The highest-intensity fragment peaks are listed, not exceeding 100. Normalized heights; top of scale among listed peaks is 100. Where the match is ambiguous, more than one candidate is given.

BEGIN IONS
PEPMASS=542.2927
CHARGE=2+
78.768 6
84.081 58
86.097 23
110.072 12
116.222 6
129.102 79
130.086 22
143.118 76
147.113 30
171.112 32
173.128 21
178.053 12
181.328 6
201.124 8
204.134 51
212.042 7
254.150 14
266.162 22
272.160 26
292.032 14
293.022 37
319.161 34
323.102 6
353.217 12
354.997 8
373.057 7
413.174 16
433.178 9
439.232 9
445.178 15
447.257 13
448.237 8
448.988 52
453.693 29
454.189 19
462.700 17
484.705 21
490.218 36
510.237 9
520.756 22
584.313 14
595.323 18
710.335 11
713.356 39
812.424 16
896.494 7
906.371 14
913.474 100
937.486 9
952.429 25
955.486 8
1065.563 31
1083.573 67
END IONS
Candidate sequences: {"GLTVEHKN(+0.98)GK": "99%"}
Modifications: deamidation on N8
Molecular formula: C46H78N14O16
Monoisotopic mass: 1082.5720 Da
Mass error: -1.1 ppm
Taxon: Flavobacterium johnsoniae
Neutral mass: 1082.571 Da
Order not fixed by the main ion series: G1-L2
Assigned peaks: [(147.113, "y(1)"), (204.134, "y(2)"), (319.161, "y(3)"), (447.257, "y(4)"), (584.313, "y(5)"), (713.356, "y(6)"), (812.424, "y(7)"), (913.474, "y(8)"), (171.112, "b(2)"), (272.160, "b(3)"), (129.102, "y(1)-H2O"), (130.086, "y(1)-NH3"), (448.237, "y(8)-H2O²⁺"), (254.150, "b(3)-H2O"), (353.217, "b(4)-H2O"), (143.118, "a(2)"), (1083.573, "prec"), (173.128, "TV-CO internal"), (201.124, "TV internal"), (266.162, "HK internal"), (84.081, "imm K-NH3"), (86.097, "imm L/I"), (110.072, "imm H")]

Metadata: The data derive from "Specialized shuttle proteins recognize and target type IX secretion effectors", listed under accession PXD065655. Organism(s): Flavobacterium johnsoniae. Experimental condition: strain: CJ1827 (streptomycin-resistant derivative of ATCC 17061); material: cell lysate; medium: Casitone Yeast Extract (CYE); extract: anti-GFP co-immunoprecipitation after DSSO cross-linking. Proteolysis was carried out with trypsin. Instrument: Q Exactive Plus. Multiply charged fragments may be listed at their singly charged m/z, since the data were charge-deconvoluted.